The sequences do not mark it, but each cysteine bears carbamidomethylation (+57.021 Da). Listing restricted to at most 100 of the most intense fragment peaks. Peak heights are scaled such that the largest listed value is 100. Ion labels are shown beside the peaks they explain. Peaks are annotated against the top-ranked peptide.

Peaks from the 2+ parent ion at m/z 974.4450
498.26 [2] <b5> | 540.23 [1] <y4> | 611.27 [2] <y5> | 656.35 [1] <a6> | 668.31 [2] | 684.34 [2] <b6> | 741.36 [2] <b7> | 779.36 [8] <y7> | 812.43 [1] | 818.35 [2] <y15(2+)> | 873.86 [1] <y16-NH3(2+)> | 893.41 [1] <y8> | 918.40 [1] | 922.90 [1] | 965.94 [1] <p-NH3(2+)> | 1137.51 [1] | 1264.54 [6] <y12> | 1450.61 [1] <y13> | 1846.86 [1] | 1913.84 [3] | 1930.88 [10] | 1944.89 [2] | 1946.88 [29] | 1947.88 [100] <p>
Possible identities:
* LAQNAWGAENNPAASDYR, probability 0.90
Chemical formula: C83H122N26O29 | Error: -6.0 ppm | Backbone bonds with an ion: 8 of 17 | Taxon: Periconia digitata

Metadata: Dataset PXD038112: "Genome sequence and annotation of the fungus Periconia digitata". Organism of origin: Periconia digitata. Sample conditions: strain: Y3 (CNCM I-4278); material: mycelium. Proteolysis was carried out with trypsin. Mass spectrometer used: timsTOF Pro.